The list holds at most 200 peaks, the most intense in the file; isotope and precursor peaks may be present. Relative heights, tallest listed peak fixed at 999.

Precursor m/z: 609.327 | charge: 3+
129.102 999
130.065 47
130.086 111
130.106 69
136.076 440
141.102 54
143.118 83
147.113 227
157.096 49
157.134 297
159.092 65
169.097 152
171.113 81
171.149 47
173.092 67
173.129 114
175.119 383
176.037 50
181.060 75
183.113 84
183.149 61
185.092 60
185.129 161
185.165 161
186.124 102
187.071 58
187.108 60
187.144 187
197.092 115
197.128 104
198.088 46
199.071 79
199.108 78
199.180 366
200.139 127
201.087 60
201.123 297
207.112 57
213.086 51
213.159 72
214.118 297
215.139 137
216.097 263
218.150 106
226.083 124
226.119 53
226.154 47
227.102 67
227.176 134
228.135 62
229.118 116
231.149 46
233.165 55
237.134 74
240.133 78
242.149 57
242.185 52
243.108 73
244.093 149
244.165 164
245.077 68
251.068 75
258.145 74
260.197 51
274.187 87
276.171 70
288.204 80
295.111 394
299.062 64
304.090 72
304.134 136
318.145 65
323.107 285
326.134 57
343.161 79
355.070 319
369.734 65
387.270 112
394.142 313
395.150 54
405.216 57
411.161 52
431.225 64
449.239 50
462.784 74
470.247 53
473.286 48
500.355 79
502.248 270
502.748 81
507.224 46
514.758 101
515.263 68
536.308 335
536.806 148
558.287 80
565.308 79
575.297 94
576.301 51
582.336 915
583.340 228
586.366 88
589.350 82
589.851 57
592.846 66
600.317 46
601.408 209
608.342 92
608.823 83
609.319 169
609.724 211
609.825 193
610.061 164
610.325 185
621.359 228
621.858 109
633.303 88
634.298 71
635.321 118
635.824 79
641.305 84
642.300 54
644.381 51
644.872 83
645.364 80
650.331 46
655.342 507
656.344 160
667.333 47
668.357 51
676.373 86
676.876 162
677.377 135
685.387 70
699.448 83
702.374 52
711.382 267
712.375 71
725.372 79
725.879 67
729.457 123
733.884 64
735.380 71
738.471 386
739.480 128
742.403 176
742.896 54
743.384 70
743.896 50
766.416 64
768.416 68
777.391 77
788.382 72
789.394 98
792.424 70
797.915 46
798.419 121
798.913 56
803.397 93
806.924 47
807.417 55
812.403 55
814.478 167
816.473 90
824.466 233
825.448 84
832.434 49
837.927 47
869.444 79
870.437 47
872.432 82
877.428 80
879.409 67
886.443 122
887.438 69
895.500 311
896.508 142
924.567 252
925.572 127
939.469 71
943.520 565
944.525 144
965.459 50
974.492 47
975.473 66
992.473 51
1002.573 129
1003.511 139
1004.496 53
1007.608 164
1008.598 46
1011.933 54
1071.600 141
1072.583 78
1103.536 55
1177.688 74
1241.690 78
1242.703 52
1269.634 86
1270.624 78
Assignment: VNENQGLM(+15.99)SVHTLLVR (0.99)
Chemical formula: C77H132N24O25S | Backbone bonds with an ion: 14 of 15 | Observed mass: 1824.959 Da
Peak labels:
175.119  y1
186.124  a2
197.092  b2-NH3
214.118  b2
274.187  y2
318.145  int(GLM(+15.99))
326.134  b3-NH3
343.161  b3
369.734  y6^2
387.270  y3
462.784  y8^2
500.355  y4
536.308  y9^2
536.806  y9^2 M+1
576.301  y15^3
592.846  y10^2
601.408  y5
621.359  y11^2
621.858  y11^2 M+1
676.373  y12-H2O^2
676.876  y12-NH3^2
677.377  y12-NH3^2 M+1
685.387  y12^2
733.884  y13-NH3^2
738.471  y6
739.480  y6 M+1
742.403  y13^2
797.915  y14-H2O^2
798.419  y14-NH3^2
806.924  y14^2
924.567  y8
925.572  y8 M+1
1071.600  y9
1241.690  y11
1242.703  y11 M+1

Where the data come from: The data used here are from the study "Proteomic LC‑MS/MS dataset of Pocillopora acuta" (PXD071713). The sample was obtained from Pocillopora acuta. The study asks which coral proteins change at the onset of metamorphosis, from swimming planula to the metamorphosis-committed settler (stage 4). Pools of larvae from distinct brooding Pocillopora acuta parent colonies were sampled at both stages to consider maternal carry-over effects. Proteins were cut into peptides with trypsin. MS instrument: Q Exactive HF | fragmentation: HCD.